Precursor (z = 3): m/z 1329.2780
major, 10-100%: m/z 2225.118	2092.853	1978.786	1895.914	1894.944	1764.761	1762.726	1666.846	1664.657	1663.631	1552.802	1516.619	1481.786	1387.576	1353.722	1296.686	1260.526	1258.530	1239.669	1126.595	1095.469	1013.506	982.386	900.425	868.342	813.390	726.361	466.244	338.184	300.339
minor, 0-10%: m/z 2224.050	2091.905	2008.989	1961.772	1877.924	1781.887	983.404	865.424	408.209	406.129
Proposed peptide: NATEHGEENLYEEM(+15.99)VSEINNNAQGGLLLSSPYQYR - near certain
Calculated mass: 3984.8072 Da
Error: +1.2 ppm
From protein: Glutamic acid-rich protein GARP (PF3D7_0113000, Q9U0N1)
Residues the ladder does not order: N1-E8, S16-E17, P31-Y32, Y34-R35
Identified fragments: 338.184 (y2) | 466.244 (y3) | 726.361 (y5) | 813.390 (y6) | 900.425 (y7) | 1013.506 (y8) | 1126.595 (y9) | 1239.669 (y10) | 1296.686 (y11) | 1353.722 (y12) | 1481.786 (y13) | 1552.802 (y14) | 1666.846 (y15) | 1894.944 (y17) | 868.342 (b8) | 982.386 (b9) | 1095.469 (b10) | 1258.530 (b11) | 1387.576 (b12) | 1516.619 (b13) | 1663.631 (b14) | 1762.726 (b15) | 1978.786 (b17) | 2091.905 (b18) | 1877.924 (y17-NH3) | 1961.772 (b17-NH3) | 406.129 (EEM(+15.99) internal)

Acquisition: The sample originates from Plasmodium falciparum 3D7. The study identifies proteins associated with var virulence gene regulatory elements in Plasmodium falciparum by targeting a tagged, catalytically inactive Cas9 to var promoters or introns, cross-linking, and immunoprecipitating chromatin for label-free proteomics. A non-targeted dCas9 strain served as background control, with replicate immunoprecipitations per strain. Recorded for this sample: strain: 3D7. The protease used was trypsin. MS/MS on Q Exactive HF-X, fragmentation by HCD.